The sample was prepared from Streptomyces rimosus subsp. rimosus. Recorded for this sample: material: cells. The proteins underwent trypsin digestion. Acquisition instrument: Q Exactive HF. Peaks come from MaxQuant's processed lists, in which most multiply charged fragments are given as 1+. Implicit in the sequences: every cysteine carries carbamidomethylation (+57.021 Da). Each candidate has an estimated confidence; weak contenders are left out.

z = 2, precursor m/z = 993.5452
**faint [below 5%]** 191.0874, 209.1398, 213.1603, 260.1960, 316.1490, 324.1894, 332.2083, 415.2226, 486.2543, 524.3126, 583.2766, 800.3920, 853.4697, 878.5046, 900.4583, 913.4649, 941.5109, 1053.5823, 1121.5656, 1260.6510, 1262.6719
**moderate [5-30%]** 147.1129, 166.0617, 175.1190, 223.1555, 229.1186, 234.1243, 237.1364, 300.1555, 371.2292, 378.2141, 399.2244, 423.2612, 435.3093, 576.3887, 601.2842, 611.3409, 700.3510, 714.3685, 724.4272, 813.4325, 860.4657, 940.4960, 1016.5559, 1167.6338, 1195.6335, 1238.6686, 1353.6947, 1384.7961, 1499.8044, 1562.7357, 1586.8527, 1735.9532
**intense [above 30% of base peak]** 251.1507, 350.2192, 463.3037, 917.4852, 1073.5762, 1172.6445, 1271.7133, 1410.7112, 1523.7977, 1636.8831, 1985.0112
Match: LHVIIGDANLSEISTYLK (prob. 99%)
Monoisotopic mass: 1985.0833 Da
Mass error: -3.8 ppm
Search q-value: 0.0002
Protein: Depupylase (dop, A0ABY3ZA86)
Species: Streptomyces rimosus
Order not fixed by the main ion series: L1-H2
Matched peaks:
- 350.2192: b3+
- 251.1507: b2+
- 1410.7112: y13+
- 1636.8831: y15+
- 463.3037: b4+
- 1523.7977: y14+
- 1735.9532: y16+
- 611.3409: y5+
- 1238.6686: y11+
- 576.3887: b5+
- 223.1555: a2+
- 1353.6947: y12+
- 940.4960: y8+
- 1167.6338: y10+
- 724.4272: y6+
- 399.2244: internal-IIGD
- 435.3093: a4+
- 237.1364: internal-HV
- 423.2612: y3+
- 147.1129: y1+
- 1053.5823: y9+
- 332.2083: b3-H2O+
- 853.4697: y7+
- 213.1603: internal-VI
- 524.3126: y4+
- 1262.6719: b12+
- 209.1398: internal-HV-CO
- 260.1960: y2+